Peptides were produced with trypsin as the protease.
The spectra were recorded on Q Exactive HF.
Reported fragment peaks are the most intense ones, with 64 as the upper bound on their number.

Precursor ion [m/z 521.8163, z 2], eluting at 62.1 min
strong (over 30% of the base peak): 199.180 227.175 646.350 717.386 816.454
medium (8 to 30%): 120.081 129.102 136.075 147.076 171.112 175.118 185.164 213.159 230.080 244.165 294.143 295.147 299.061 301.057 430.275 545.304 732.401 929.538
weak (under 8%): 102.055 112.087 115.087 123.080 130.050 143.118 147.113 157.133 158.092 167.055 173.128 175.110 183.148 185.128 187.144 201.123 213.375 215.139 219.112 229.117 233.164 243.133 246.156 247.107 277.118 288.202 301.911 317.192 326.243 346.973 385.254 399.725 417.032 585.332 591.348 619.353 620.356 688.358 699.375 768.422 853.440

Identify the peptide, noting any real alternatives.
ILVATDIAAR - 99%

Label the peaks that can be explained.
112.087 is R-NH3 immonium, 143.118 is int VA-CO, 157.133 is int IA-CO, 158.092 is y1-NH3, 171.112 is int VA, 175.118 is y1, 185.128 is int IA, 185.164 is int LV-CO, 199.180 is a2, 201.123 is int DI-CO, 213.159 is int LV, 227.175 is b2, 229.117 is int DI, 246.156 is y2, 317.192 is y3, 326.243 is b3, 399.725 is y8-H2O^2, 430.275 is y4, 545.304 is y5, 646.350 is y6, 699.375 is y7-H2O, 717.386 is y7, 816.454 is y8, 929.538 is y9

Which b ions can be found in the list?
b2 and b3.

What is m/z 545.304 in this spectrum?
The ion at m/z 545.304 is y5, corresponding to the last 5 residues (DIAAR), charge 1+.